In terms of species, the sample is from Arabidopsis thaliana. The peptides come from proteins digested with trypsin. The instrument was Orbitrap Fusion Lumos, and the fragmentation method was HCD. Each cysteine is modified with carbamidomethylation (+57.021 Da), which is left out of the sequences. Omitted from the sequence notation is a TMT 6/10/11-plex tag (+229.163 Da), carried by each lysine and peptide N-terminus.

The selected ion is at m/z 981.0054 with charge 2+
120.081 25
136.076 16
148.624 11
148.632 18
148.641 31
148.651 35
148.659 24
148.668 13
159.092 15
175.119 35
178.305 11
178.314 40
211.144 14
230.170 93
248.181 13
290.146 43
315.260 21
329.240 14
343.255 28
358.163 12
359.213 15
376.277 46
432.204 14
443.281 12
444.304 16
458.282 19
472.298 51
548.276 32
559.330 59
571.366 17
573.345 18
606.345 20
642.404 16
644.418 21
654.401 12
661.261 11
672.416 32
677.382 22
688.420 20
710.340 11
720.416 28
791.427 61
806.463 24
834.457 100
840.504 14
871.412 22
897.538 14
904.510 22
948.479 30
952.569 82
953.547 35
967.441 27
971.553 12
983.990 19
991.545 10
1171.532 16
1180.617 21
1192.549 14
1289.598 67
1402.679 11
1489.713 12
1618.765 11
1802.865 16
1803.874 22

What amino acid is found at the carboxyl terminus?
It is arginine (R).

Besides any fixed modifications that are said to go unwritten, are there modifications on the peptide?
No reportable modification.

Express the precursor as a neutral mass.
Multiplying (m/z − 1.00728) by 2 gives a neutral mass of 1959.996 Da.

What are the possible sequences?
- LESLPAMVGGVWSDDR [99%]

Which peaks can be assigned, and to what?
- y1 +R, 175.119
- y2 +D, 290.146
- y11, 1192.549
- y12 +P, 1289.598
- y13 +L, 1402.679
- y14 +S, 1489.713
- y15 +E, 1618.765
- b1 +L, 343.255
- b2 +E, 472.298
- b3 +S, 559.330
- b4 +L, 672.416
- b6 +PA, 840.504
- b7 +M, 971.553
- y5-NH3, 661.261
- b4-H2O, 654.401
- a1, 315.260
- a2, 444.304
- a4, 644.418
- W immonium, 159.092
- whole tag, 230.170

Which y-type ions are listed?
y1, y2, y11, y12, y13, y14 and y15.